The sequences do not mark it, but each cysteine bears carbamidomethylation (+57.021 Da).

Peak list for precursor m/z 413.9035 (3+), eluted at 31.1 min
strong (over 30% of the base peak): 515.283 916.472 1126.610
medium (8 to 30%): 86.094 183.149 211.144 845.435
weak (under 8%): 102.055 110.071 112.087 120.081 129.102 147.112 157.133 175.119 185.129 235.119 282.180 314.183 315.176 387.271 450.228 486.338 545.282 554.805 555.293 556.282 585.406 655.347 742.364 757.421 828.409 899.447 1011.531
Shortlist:
- LPLAGSRPSWR (firm, 99%)
Calculated monoisotopic mass: 1238.6884 Da
Cleavages seen: 6 of 10
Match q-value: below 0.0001
Species: Sordaria macrospora
Observed mass: 1238.689 Da
Peak assignments:
  1126.610 y10+
  916.472 y8+
  515.283 y9++
  183.149 a2+
  845.435 y7+
  211.144 b2+
  545.282 y4+
  828.409 y7-NH3+
  175.119 y1+
  899.447 y8-NH3+
  157.133 int LA-CO
  282.180 int PLA
  450.228 y8-NH3++
  555.293 y10-NH3++
  185.129 int LA
  554.805 y10-H2O++
  112.087 Imm-R-NH3
Likely interfering peptide: VGRNEVVVVLR (3+, m/z 413.92): y3+ 387.271, y4+ 486.338, b5+ 556.282, y5+ 585.406, b6+ 655.347

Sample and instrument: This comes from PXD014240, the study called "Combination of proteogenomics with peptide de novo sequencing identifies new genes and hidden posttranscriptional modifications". Species sampled: Sordaria macrospora. The sample: strain: R19027 (wild type); genotype: wild type; genome: PRJNA391581; material: mycelium; time: 7 days; medium: BMM liquid medium; method: trypsin digestion, pH 8. The sample was digested using trypsin.